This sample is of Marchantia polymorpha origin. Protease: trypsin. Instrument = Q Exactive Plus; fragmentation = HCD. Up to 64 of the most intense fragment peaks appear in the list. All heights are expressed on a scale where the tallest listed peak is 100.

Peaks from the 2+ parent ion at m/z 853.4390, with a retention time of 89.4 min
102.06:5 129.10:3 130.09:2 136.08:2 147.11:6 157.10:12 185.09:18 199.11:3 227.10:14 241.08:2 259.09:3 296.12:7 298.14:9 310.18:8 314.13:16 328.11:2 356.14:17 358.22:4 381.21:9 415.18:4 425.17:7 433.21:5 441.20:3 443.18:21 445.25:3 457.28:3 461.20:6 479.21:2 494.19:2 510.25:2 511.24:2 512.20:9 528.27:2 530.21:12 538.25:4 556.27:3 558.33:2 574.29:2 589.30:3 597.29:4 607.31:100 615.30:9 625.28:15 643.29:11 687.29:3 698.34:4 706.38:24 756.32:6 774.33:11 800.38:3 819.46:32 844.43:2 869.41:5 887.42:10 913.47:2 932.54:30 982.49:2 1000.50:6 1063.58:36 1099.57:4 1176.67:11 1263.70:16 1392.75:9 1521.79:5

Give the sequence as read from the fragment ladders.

Neutral precursor mass: 1704.863 Da, from m/z 853.4390 at charge 2+.

y series, C-terminal residue first, counted from water plus a proton (19.018):
y1 147.11: +128.09 = K
y2 310.18: +163.07 = Y
y3 381.21: +71.03 = A
y4 510.25: +129.04 = E
y5 607.31: +97.06 = P
y6 706.38: +99.07 = V
y7 819.46: +113.08 = L/I
y8 932.54: +113.08 = L/I
y9 1063.58: +131.04 = M
y10 1176.67: +113.09 = L/I
y11 1263.70: +87.03 = S
y12 1392.75: +129.05 = E
y13 1521.79: +129.04 = E
The gap from the last y ion to the whole peptide (MH+) is 184.08, which corresponds to possibly P + S

b series, read from the N-terminus, starting from a proton (1.007):
b2 185.09: +184.08 = possibly P + S
b3 314.13: +129.04 = E
b4 443.18: +129.05 = E
b5 530.21: +87.03 = S
b6 643.29: +113.08 = L/I
b7 774.33: +131.04 = M
b8 887.42: +113.09 = L/I
b9 1000.50: +113.08 = L/I
b10 1099.57: +99.07 = V

What the steps support is [gap 184.08]EESLMLLVPEAYK; they leave the rest open. I and L are not distinguished.

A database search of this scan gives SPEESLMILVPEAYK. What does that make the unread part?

The gap of 184.08 is SP, calculated 184.085.
Calculated mass 1704.864 Da; observed 1704.863 Da.

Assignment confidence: 99%
Ion assignments: Imm-E at 102.06, y1-H2O at 129.10, y1-NH3 at 130.09, Imm-Y at 136.08, y1 at 147.11, a2 at 157.10, b2 at 185.09, int. PE-CO at 199.11, int. PE at 227.10, int. EE-H2O at 241.08, int. EE at 259.09, b3-H2O at 296.12, int. PEA at 298.14, y2 at 310.18, b3 at 314.13, int. PEE at 356.14, int. LMI at 358.22, y3 at 381.21, a4 at 415.18, b4-H2O at 425.17, b4 at 443.18, int. SLMI at 445.25, int. MILV at 457.28, int. PEAY at 461.20, y4 at 510.25, b5-H2O at 512.20, b5 at 530.21, y5-H2O at 589.30, y5 at 607.31, a6 at 615.30, b6-H2O at 625.28, b6 at 643.29, y6 at 706.38, b7-H2O at 756.32, b7 at 774.33, y7 at 819.46, precursor-H2O 2+ at 844.43, b8-H2O at 869.41, b8 at 887.42, y8 at 932.54, b9-H2O at 982.49, b9 at 1000.50, y9 at 1063.58, b10 at 1099.57, y10 at 1176.67, y11 at 1263.70, y12 at 1392.75, y13 at 1521.79